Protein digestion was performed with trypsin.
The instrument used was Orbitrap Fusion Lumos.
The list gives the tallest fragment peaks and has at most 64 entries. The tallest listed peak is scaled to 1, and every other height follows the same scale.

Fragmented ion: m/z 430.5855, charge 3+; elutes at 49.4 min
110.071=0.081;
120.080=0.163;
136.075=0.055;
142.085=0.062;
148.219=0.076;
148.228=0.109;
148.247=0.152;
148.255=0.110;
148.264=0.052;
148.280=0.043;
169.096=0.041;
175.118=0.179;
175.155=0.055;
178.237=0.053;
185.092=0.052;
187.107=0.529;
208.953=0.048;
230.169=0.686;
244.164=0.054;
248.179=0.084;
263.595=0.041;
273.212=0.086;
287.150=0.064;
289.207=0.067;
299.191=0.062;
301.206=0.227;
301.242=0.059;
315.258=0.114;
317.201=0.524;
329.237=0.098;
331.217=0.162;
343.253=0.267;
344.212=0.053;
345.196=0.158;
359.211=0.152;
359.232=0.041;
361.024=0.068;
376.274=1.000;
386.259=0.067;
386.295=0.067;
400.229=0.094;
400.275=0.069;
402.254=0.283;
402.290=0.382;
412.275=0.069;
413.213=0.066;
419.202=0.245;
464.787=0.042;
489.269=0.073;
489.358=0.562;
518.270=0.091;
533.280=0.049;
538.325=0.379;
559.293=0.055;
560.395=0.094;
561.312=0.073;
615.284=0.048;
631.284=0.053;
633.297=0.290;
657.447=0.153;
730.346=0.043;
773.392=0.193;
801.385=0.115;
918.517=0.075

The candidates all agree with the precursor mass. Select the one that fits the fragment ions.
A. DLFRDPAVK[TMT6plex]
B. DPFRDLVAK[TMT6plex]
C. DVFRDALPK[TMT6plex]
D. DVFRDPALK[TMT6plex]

Answer: D
Per candidate, the matched b and y ions number 1 for A, 2 for B, 6 for C and 10 for D.

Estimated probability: 0.99
Peak annotations: 376.274: y1+, 489.358: y2+, 560.395: y3+, 657.447: y4+, 464.787: y6++, 538.325: y7++, 518.270: b4+, 633.297: b5+, 730.346: b6+, 801.385: b7+, 615.284: b5-H2O+, 187.107: a2+, 773.392: a7+, 419.202: int(FRD), 120.080: Imm-F, 230.169: intact tag